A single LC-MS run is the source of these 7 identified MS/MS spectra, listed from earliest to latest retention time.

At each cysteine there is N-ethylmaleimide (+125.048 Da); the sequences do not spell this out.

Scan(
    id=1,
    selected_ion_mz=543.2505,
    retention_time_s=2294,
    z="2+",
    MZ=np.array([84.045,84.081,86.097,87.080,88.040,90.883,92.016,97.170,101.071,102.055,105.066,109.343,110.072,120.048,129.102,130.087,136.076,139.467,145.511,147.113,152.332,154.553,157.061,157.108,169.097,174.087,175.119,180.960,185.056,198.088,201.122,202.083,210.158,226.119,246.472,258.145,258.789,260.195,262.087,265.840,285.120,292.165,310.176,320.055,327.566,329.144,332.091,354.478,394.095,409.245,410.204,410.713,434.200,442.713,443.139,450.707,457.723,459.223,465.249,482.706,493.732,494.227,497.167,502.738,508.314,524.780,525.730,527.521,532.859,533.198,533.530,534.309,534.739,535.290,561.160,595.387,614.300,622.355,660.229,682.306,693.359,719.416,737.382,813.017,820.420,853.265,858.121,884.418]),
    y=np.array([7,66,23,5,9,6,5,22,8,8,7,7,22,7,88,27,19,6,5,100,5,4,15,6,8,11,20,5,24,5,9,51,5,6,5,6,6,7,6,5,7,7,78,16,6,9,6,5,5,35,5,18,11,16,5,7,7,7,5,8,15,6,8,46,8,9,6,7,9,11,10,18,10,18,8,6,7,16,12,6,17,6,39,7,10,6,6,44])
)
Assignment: SNM(+15.99)DNVVYK (0.99)
Error: +0.5 ppm
Protein match: Nuclear pore membrane glycoprotein 210 (Gp210, A1Z6H7)
Residues the ladder does not order: S1-N2
Fragment annotation: 147.113 -> y1+; 129.102 -> y1-H2O+; 310.176 -> y2+; 84.081 -> imm. K-NH3; 202.083 -> b2+; 884.418 -> y7+; 737.382 -> y6+; 409.245 -> y3+; 130.087 -> y1-NH3+; 185.056 -> b2-NH3+; 136.076 -> imm. Y; 410.713 -> y7-CH4SO++; 622.355 -> y5+; 442.713 -> y7++; 660.229 -> b6-NH3+; 174.087 -> a2+; 434.200 -> y7-NH3++; 820.420 -> y7-CH4SO+; 534.739 -> precursor-NH3++; 329.144 -> internal DNV; 88.040 -> imm. D; 561.160 -> b5-NH3+; 508.314 -> y4+; 292.165 -> y2-H2O+; 285.120 -> b3-CH4SO+; 332.091 -> b3-NH3+

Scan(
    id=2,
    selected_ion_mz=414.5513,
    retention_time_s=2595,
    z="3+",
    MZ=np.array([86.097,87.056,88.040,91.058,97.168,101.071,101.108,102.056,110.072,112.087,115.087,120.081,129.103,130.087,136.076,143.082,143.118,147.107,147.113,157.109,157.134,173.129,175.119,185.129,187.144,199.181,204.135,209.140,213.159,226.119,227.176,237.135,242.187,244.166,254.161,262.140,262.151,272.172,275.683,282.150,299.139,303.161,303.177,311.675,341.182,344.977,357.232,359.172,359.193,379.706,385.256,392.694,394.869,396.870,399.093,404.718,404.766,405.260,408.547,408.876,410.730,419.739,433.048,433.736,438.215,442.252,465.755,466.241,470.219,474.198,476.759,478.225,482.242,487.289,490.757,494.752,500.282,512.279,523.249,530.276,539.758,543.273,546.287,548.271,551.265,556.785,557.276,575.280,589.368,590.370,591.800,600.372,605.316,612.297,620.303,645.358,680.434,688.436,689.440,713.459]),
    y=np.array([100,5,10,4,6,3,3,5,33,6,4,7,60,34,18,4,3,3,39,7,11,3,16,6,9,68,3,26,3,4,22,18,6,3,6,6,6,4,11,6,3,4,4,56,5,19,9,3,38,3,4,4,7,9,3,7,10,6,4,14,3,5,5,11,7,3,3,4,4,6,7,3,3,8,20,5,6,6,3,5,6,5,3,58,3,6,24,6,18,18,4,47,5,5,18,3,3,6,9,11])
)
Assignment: RPPRDPFNDK (0.99)
Error: +0.6 ppm
Residues the ladder does not order: P3-D5
Fragment annotation: 129.103 -> y1-H2O+; 548.271 -> b9++; 311.675 -> b5++; 147.113 -> y1+; 130.087 -> y1-NH3+; 490.757 -> b8++; 620.303 -> y5+; 237.135 -> b2-NH3+; 408.876 -> precursor-NH3+++; 433.736 -> b7++; 88.040 -> imm. D; 120.081 -> imm. F; 539.758 -> b9-NH3++; 254.161 -> b2+; 262.140 -> y2+; 474.198 -> internal DPFN; 112.087 -> imm. R-NH3; 543.273 -> y9++; 87.056 -> imm. N; 605.316 -> b5-NH3+; 303.161 -> b5-NH3++; 408.547 -> precursor-H2O+++; 466.241 -> internal PPRD; 101.108 -> imm. K; 523.249 -> y4+; 482.242 -> b8-NH3++; 359.172 -> internal PFN

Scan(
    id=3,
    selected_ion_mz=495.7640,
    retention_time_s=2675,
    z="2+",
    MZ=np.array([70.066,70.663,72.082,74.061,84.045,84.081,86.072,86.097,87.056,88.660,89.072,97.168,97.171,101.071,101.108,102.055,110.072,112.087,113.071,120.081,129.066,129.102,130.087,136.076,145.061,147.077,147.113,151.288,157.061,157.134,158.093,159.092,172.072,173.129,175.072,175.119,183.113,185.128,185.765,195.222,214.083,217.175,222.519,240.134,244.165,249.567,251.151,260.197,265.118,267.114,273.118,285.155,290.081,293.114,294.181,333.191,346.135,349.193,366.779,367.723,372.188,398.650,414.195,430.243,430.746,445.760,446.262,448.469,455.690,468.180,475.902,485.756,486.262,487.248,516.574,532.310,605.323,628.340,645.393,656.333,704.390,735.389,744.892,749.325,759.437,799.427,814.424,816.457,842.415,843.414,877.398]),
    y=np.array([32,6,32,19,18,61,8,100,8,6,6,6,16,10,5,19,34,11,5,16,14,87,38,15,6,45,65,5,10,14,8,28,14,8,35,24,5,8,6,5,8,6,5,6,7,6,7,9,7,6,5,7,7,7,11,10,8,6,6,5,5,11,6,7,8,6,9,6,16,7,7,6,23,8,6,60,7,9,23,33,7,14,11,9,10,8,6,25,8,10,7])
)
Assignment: SSGNLGNTLK (0.99)
Error: -0.7 ppm
Protein match: Partner of Inscuteable (pins, Q9NH88)
Residues the ladder does not order: G6-T8
Fragment annotation: 86.097 -> imm. L/I; 129.102 -> y1-H2O+; 147.113 -> y1+; 84.081 -> imm. K-NH3; 532.310 -> y5+; 147.077 -> a2+; 130.087 -> y1-NH3+; 175.072 -> b2+; 816.457 -> y8+; 645.393 -> y6+; 74.061 -> imm. T; 759.437 -> y7+; 157.061 -> b2-H2O+; 260.197 -> y2+; 799.427 -> y8-NH3+; 346.135 -> b4+; 487.248 -> precursor-NH3++; 214.083 -> b3-H2O+; 87.056 -> imm. N; 285.155 -> internal GNL; 273.118 -> internal GNT; 101.108 -> imm. K; 372.188 -> internal SGNL

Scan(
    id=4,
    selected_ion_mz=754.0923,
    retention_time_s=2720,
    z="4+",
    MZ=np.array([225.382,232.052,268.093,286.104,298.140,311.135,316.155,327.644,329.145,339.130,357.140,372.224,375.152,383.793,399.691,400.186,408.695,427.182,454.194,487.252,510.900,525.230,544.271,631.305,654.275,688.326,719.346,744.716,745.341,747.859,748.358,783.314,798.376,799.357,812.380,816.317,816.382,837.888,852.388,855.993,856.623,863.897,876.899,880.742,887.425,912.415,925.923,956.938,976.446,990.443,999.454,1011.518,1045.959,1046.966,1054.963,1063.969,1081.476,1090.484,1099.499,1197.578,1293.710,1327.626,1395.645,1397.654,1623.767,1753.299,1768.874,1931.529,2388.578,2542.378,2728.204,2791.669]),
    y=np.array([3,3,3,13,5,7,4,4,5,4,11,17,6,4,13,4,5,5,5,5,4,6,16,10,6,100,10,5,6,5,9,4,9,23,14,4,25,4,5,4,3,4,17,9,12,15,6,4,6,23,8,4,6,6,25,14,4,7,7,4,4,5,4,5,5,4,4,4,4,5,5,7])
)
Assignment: ESSAPAEEPKKEEPSGSAGEEAQGSGDGPAK (0.90)
Error: -1.0 ppm
Protein match: Ubiquitin carboxyl-terminal hydrolase puf (puf, Q9VC56)
Residues the ladder does not order: E1-A4, P5-E20, G28-K31
Fragment annotation: 688.326 -> y8+; 1054.963 -> b21-H2O++; 816.382 -> y9+; 990.443 -> b20-H2O++; 799.357 -> y9-NH3+; 372.224 -> y4+; 544.271 -> y6+; 1063.969 -> b21++; 399.691 -> y9-H2O++; 286.104 -> b3-H2O+; 887.425 -> y10+; 357.140 -> b4-H2O+; 631.305 -> y7+; 798.376 -> y9-H2O+; 999.454 -> b20++; 1090.484 -> b22-H2O++; 311.135 -> internal EAQ-H2O; 1099.499 -> b22++; 925.923 -> b19-H2O++; 654.275 -> b7-H2O+; 525.230 -> b6-H2O+; 375.152 -> b4+; 427.182 -> internal PAEE; 298.140 -> internal PAE; 408.695 -> y9++; 454.194 -> b5-H2O+; 487.252 -> y5+; 329.145 -> internal EAQ; 783.314 -> b8-H2O+; 400.186 -> y9-NH3++; 316.155 -> y7++; 1395.645 -> b13-NH3+

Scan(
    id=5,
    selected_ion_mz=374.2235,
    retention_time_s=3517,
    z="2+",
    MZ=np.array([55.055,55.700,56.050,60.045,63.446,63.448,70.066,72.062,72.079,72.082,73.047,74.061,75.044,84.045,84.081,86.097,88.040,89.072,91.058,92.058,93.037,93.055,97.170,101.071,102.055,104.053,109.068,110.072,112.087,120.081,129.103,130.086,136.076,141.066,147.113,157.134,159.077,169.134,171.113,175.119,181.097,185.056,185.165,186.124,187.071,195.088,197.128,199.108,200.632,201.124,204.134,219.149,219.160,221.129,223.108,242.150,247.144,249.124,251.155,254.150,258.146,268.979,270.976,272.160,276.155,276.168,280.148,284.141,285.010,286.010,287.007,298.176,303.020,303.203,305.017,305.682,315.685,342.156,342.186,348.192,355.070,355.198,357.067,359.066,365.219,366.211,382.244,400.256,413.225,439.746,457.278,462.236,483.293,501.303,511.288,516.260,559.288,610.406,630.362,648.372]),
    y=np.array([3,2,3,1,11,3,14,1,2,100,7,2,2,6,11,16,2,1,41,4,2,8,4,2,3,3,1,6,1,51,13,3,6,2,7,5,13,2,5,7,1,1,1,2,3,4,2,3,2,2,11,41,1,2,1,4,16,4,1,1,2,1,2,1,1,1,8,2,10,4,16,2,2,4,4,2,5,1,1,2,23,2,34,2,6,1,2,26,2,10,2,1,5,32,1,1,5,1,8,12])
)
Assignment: VFTPVGK (0.99)
Error: -0.3 ppm
Residues the ladder does not order: none
Fragment annotation: 72.082 -> imm. V; 120.081 -> imm. F; 219.149 -> a2+; 501.303 -> y5+; 400.256 -> y4+; 247.144 -> b2+; 70.066 -> imm. P; 129.103 -> y1-H2O+; 648.372 -> y6+; 84.081 -> imm. K-NH3; 204.134 -> y2+; 630.362 -> y6-H2O+; 147.113 -> y1+; 365.219 -> precursor-H2O++; 315.685 -> y6-H2O++; 483.293 -> y5-H2O+; 171.113 -> internal TP-CO; 242.150 -> y5-H2O++; 303.203 -> y3+; 249.124 -> internal FT; 199.108 -> internal TP; 130.086 -> y1-NH3+; 298.176 -> internal TPV; 74.061 -> imm. T; 348.192 -> b3+; 186.124 -> y2-H2O+; 169.134 -> internal PV-CO; 197.128 -> internal PV; 200.632 -> y4++; 382.244 -> y4-H2O+; 355.198 -> internal TPVG; 221.129 -> internal FT-CO; 254.150 -> internal PVG; 181.097 -> internal TP-H2O; 251.155 -> y5++

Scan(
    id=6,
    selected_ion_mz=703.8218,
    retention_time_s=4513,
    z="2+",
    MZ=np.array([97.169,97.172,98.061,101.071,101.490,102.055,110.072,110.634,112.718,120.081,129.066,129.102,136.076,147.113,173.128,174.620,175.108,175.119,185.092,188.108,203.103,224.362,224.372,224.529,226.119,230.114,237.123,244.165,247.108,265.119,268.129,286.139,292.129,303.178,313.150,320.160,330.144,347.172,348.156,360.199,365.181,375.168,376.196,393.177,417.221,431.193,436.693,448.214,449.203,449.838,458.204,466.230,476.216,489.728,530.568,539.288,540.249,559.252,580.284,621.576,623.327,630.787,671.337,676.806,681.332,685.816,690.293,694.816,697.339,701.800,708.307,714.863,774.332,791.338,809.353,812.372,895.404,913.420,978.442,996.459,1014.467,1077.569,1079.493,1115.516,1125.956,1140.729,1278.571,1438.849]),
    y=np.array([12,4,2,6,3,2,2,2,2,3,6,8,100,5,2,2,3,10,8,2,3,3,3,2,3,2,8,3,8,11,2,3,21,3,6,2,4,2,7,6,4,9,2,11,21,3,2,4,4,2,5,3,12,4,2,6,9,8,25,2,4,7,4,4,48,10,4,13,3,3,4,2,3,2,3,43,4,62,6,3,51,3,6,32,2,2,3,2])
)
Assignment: GAYTTTMTYGGQR (0.99)
Error: -0.4 ppm
Protein match: Filamin-A (cher, Q9VEN1)
Residues the ladder does not order: G1-A2
Fragment annotation: 136.076 -> imm. Y; 913.420 -> y8+; 1014.467 -> y9+; 681.332 -> y6+; 812.372 -> y7+; 1115.516 -> y10+; 580.284 -> y5+; 292.129 -> b3+; 417.221 -> y4+; 694.816 -> precursor-H2O++; 476.216 -> b5-H2O+; 265.119 -> internal YT; 393.177 -> b4+; 175.119 -> y1+; 375.168 -> b4-H2O+; 237.123 -> internal YT-CO; 247.108 -> internal YT-H2O; 185.092 -> internal TT-H2O; 630.787 -> y11-H2O++; 101.071 -> a2+; 129.066 -> b2+; 360.199 -> y3+; 365.181 -> a4+; 708.307 -> b7-H2O+; 895.404 -> y8-H2O+; 175.108 -> internal TT-CO; 203.103 -> internal TT; 1278.571 -> y11+; 303.178 -> y2+; 996.459 -> y9-H2O+; 809.353 -> b8-H2O+

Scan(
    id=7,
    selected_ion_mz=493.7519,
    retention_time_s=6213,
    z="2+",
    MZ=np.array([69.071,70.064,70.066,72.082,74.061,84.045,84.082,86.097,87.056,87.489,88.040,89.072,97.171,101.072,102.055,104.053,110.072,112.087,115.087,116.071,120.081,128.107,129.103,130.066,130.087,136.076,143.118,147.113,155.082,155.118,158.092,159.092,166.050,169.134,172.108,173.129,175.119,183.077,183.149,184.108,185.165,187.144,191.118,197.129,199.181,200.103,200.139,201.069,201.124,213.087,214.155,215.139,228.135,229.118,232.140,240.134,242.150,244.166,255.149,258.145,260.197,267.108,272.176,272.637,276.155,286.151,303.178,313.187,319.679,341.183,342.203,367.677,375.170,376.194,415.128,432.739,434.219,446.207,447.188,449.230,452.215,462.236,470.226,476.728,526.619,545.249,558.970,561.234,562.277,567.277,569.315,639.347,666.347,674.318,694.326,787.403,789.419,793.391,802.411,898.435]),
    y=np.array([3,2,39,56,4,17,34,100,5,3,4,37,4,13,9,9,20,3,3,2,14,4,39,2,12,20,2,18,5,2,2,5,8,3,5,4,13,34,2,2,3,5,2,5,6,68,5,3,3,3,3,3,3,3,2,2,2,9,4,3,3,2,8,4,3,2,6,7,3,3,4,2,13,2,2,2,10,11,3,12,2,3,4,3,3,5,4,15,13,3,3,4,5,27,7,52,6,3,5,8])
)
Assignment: AQLLDACK (0.99)
Error: -1.0 ppm
Residues the ladder does not order: A1-Q2
Fragment annotation: 86.097 -> imm. L/I; 200.103 -> b2+; 787.403 -> y6+; 129.103 -> y1-H2O+; 183.077 -> b2-NH3+; 84.082 -> imm. K-NH3; 674.318 -> y5+; 147.113 -> y1+; 84.045 -> imm. Q-NH3; 561.234 -> y4+; 101.072 -> imm. Q; 375.170 -> y2+; 130.087 -> y1-NH3+; 449.230 -> y7-H2O++; 446.207 -> y3+; 898.435 -> y7-NH3+; 313.187 -> b3+; 172.108 -> a2+; 342.203 -> internal LLD; 88.040 -> imm. D; 415.128 -> internal DAC

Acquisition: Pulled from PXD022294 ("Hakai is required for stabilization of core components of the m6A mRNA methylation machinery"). The origin of the sample is Drosophila melanogaster. Recorded for this sample: strain: S2R+; material: cells; genotype: control knockdown (lacZ dsRNA). Peptides were produced with trypsin as the protease. Data were collected with HCD fragmentation on Q Exactive Plus.